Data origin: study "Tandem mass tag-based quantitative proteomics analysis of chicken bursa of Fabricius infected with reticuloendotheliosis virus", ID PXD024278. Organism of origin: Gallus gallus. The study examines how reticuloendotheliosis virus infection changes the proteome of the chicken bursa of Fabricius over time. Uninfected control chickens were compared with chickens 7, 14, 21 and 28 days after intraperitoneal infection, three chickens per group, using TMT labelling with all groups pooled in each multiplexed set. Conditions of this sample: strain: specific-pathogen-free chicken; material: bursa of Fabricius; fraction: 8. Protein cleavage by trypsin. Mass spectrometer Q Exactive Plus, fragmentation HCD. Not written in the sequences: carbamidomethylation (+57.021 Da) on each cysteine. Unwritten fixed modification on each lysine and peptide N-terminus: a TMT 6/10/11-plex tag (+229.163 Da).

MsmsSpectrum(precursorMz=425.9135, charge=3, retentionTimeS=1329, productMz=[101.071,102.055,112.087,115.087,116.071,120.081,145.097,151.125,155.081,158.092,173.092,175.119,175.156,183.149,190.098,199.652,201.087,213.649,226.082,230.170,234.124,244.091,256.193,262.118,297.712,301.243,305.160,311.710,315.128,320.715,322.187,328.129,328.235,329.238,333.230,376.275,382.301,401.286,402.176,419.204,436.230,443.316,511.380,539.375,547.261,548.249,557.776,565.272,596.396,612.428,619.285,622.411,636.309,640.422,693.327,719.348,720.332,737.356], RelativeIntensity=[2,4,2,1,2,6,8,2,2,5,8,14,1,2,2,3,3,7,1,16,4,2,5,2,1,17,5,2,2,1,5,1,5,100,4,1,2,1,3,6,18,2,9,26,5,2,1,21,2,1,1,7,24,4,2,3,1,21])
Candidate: VPITAENFR, probability 0.99
Elemental formula: C55[13C]4H95N14[15N]O16
Calculated mass: 1274.7186 Da
Explained intensity: 86%
Bond coverage: 7 of 8
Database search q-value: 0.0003
Protein: Peptidyl-prolyl cis-trans isomerase (D0EKR3)
Position in protein: 29-37
Annotated peaks: imm(E) = 102.055; imm(R-NH3) = 112.087; imm(F) = 120.081; internal TA-CO = 145.097; internal TA-H2O = 155.081; y_1-NH3 = 158.092; internal TA = 173.092; y_1 = 175.119; internal AE = 201.087; internal EN-H2O = 226.082; intact tag = 230.170; internal NF-CO = 234.124; internal EN = 244.091; internal NF = 262.118; a_1 = 301.243; y_2-NH3 = 305.160; internal AEN = 315.128; y_2 = 322.187; b_1 = 329.238; y_3-NH3 = 419.204; y_3 = 436.230; a_3 = 511.380; b_3 = 539.375; y_4-H2O = 547.261; y_4-NH3 = 548.249; y_4 = 565.272; a_4 = 612.428; y_5-NH3 = 619.285; b_4-H2O = 622.411; y_5 = 636.309; b_4 = 640.422; y_6-H2O = 719.348; y_6-NH3 = 720.332; y_6 = 737.356